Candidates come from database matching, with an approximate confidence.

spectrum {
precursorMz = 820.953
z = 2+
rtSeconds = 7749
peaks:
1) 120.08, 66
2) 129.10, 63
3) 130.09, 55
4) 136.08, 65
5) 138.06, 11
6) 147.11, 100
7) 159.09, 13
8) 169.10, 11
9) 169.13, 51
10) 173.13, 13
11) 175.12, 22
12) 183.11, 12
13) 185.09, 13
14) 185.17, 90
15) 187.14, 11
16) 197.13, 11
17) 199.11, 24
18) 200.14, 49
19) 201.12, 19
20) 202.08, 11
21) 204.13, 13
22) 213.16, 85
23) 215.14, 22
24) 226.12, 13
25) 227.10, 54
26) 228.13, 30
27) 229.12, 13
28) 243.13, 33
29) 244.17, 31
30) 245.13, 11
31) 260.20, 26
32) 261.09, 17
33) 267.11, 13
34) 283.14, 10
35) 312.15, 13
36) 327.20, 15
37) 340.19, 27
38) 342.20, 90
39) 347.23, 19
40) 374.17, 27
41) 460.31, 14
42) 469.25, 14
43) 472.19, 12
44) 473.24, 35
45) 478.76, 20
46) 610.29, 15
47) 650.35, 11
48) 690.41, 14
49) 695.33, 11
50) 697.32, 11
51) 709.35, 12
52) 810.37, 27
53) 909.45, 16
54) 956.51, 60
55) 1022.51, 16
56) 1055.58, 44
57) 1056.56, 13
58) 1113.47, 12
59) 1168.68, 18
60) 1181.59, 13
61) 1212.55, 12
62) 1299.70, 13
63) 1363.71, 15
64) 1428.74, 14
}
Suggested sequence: VLEMIVHETELSIK (prob. 0.99)
Chemical formula: C73H125N17O23S | Matched intensity: 55% | Backbone bonds with an ion: 9 of 13 | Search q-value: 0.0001 | From protein: Importin N-terminal domain-containing protein (imb-3, Q9N5V3) | Position in protein: 88-101 | Species: Caenorhabditis elegans | Residues whose order the peaks leave open: V1-L2, H7-E10
Matched peaks: 129.10 (y1-H2O), 130.09 (y1-NH3), 147.11 (y1), 173.13 (int. LS-CO), 183.11 (int. LS-H2O), 185.17 (a2), 201.12 (int. LS), 213.16 (b2), 215.14 (int. LE-CO), 243.13 (int. LE), 245.13 (int. MI), 260.20 (y2), 261.09 (int. EM), 267.11 (int. HE), 342.20 (b3), 347.23 (y3), 374.17 (int. LEM), 460.31 (y4), 473.24 (b4), 478.76 (y8^2), 650.35 (y11^2), 956.51 (y8), 1055.58 (y9), 1181.59 (b10), 1299.70 (y11), 1363.71 (b12-H2O), 1428.74 (y12)

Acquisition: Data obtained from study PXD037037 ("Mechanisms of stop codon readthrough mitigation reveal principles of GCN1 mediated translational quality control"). Species listed for the study: Caenorhabditis elegans and Homo sapiens. The sample was digested using trypsin. Spectra were recorded on Q Exactive HF using HCD fragmentation.